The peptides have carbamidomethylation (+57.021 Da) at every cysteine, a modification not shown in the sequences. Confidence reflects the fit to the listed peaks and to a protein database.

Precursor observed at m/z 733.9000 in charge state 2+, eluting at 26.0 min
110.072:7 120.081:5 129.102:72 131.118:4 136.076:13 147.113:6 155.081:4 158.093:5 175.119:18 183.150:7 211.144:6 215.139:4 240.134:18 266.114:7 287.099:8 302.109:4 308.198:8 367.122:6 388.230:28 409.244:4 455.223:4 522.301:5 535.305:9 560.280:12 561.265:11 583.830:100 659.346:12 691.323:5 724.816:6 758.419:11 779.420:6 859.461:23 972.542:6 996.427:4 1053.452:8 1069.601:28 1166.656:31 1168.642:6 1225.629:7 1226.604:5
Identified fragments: y(1) +R (175.119) | y(4) +VGG (388.230) | y(6) +GD (560.280) | y(7) +V (659.346) | y(8) +V (758.419) | y(9) +T (859.461) | y(10) +I (972.542) | y(11) +P (1069.601) | y(11)²⁺ (535.305) | y(12) +P (1166.656) | y(12)²⁺ (583.830) | y(1)-NH3 (158.093) | internal PI-CO (183.150) | internal PI (211.144) | internal IT (215.139) | internal PPI (308.198) | internal PPIT (409.244)
Proposed peptide: (+43.01)-EKPPITVVGDVGGR
Probability correct: 0.99
Mods: carbamylation on the N-terminus | Formula: C63H107N19O21 | Theoretical neutral mass: 1465.7889 Da | Precursor mass error: -2.3 ppm | Explained intensity: 59% | Stretches of unproven order: E1-K2, G9-D10, V11-G13

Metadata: Origin (species): Homo sapiens. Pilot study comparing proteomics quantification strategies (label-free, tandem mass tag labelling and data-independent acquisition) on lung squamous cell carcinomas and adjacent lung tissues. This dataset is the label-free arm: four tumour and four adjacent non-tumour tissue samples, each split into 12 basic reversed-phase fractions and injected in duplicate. Recorded for this sample: material: lung tissue; clinical group: lung squamous cell carcinoma tumor; method: label-free LC-MS/MS, Q Exactive, basic reversed-phase fractionation; fraction: bRPLC fraction 10. Protein cleavage by trypsin. The method of fragmentation was HCD.